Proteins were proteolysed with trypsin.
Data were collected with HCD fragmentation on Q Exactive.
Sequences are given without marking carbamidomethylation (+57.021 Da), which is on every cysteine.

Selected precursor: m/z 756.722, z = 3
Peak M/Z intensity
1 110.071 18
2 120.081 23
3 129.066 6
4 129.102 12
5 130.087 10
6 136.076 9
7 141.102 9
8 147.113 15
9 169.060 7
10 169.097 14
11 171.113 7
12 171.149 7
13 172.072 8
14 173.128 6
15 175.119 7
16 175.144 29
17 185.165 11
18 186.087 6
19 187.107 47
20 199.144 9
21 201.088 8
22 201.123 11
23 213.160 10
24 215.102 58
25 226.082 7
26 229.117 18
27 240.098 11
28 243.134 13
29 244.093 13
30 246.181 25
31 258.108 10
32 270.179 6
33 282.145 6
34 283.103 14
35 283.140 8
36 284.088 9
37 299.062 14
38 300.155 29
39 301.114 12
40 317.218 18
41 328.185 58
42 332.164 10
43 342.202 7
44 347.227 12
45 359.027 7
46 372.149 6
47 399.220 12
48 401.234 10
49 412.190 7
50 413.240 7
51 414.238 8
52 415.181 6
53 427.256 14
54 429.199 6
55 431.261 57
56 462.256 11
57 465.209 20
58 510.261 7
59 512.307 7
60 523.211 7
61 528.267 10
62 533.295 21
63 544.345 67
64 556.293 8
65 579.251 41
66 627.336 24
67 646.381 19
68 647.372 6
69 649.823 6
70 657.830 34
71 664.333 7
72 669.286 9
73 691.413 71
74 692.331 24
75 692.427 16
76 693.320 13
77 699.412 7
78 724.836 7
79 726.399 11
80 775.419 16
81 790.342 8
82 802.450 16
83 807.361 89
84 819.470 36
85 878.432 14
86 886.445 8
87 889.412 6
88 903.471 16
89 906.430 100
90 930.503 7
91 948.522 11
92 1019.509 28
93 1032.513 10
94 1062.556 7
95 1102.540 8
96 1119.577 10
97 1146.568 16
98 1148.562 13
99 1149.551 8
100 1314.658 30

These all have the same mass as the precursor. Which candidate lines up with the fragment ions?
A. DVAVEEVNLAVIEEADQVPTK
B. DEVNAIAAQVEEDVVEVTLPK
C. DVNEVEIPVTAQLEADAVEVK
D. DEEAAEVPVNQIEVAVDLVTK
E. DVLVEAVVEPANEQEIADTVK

Answer: E
How many b and y ions does each candidate match? 2 for A, 1 for B, 3 for C, 2 for D and 18 for E.

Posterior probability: 99%
Ions assigned:
129.102  y(1)-H2O
130.087  y(1)-NH3
147.113  y(1)
187.107  a(2)
215.102  b(2)
246.181  y(2)
270.179  AVV internal
282.145  VEA-H2O internal
283.140  PAN internal
300.155  VEA internal
328.185  b(3)
342.202  LVE internal
347.227  y(3)
372.149  NEQ internal
413.240  LVEA internal
427.256  b(4)
429.199  EIAD internal
462.256  y(4)
533.295  y(5)
556.293  b(5)
627.336  b(6)
646.381  y(6)
657.830  y(12)++
669.286  PANEQE internal
726.399  b(7)
775.419  y(7)
886.445  y(8)-NH3
903.471  y(8)
1032.513  y(9)
1146.568  y(10)
1314.658  y(12)